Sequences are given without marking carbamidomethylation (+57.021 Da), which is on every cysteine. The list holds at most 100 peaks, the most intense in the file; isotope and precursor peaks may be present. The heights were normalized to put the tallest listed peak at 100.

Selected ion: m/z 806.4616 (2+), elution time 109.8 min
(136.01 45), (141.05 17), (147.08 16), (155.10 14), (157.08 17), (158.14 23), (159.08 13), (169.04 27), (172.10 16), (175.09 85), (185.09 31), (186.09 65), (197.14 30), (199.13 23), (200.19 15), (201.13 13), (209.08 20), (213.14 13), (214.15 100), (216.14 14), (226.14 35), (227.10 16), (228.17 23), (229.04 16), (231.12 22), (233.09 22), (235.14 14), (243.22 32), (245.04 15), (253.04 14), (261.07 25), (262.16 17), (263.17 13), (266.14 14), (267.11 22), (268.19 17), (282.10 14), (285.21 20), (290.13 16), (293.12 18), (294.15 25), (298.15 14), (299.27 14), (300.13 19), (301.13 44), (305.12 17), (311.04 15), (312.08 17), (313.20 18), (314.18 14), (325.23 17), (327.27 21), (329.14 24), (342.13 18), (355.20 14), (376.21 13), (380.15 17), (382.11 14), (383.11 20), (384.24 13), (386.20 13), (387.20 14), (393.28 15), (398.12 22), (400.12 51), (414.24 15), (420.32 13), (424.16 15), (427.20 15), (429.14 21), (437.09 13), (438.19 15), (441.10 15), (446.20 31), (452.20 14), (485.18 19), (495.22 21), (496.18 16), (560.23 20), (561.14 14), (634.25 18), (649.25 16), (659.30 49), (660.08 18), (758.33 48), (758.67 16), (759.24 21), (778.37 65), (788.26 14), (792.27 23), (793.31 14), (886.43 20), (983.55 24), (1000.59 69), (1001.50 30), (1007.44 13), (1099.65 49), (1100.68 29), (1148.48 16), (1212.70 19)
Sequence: VNADIVNKVVNLASR [confident]
Calculated monoisotopic mass: 1610.9104 Da; Precursor mass error: -1.1 ppm; Share of listed intensity explained: 39%; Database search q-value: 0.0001; Protein: Methionine--tRNA ligase (metG, Q8X7E7); Taxon: Escherichia coli; Neutral mass: 1610.909 Da; Residues whose order the peaks leave open: V1-N2, L12-A13
Labelled peaks:
157.08: y1-H2O
175.09: y1
186.09: a2
197.14: b2-NH3
214.15: b2
245.04: y2-NH3
262.16: y2
267.11: b3-H2O
285.21: b3
382.11: b4-H2O
383.11: b4-NH3
400.12: b4
446.20: y4
485.18: a5
495.22: b5-H2O
560.23: y5
659.30: y6
758.33: y7
886.43: y8
983.55: y9-NH3
1000.59: y9
1001.50: y9 isotope
1099.65: y10
1100.68: y10 isotope
1212.70: y11

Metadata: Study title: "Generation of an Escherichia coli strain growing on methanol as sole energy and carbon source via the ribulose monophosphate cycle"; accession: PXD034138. Biological source: Escherichia coli. Experimental condition: material: cells. The sample was digested using trypsin. Source instrument: Orbitrap Fusion Lumos. MS2 resolution: low (0.5 m/z tolerance).